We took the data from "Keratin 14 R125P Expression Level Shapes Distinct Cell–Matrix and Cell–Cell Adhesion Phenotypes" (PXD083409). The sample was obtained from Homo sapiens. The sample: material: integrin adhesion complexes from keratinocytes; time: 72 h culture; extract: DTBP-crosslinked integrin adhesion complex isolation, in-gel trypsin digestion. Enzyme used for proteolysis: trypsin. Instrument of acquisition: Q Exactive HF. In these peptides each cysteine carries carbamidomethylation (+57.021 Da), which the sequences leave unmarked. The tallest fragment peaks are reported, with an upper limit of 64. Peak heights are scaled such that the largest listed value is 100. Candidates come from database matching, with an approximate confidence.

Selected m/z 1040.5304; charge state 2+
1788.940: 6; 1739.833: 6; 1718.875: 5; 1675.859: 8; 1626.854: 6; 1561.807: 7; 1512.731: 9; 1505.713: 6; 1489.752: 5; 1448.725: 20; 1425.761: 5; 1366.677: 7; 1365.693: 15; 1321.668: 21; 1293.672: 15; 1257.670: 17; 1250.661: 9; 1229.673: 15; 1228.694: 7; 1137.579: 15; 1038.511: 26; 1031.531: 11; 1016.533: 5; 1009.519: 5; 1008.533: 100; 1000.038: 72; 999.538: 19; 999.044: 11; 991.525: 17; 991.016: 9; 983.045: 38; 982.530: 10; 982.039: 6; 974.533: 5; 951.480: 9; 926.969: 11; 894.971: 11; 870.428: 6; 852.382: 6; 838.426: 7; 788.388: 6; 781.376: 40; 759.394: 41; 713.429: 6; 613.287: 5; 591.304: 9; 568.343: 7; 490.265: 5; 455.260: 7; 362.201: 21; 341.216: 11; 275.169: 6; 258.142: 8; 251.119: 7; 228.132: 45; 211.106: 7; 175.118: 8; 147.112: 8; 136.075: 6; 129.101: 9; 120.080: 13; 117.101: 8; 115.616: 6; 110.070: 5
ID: VQLNLMDLVSGIPATQSQK with a potassium ion in place of a proton (+37.956 Da); the site is not settled (prob. 0.90)
Observed mass: 2079.046 Da
Fragment assignments:
| m/z | ion |
|---|---|
| 147.112 | y1 |
| 275.169 | y2 |
| 362.201 | y3 |
| 490.265 | y4 |
| 591.304 | y5 |
| 759.394 | y7 |
| 1016.533 | y10 |
| 1228.694 | y12 |
| 1512.731 | y14 |
| 1739.833 | y16 |
| 870.428 | y16²⁺ |
| 926.969 | y17²⁺ |
| 228.132 | b2 |
| 341.216 | b3 |
| 455.260 | b4 |
| 568.343 | b5 |
| 852.382 | b7 |
| 1321.668 | b12 |
| 1489.752 | b14 |
| 1718.875 | b16 |
| 129.101 | y1-H2O |
| 258.142 | y2-NH3 |
| 211.106 | b2-NH3 |
| 1031.531 | parent-H2O²⁺ |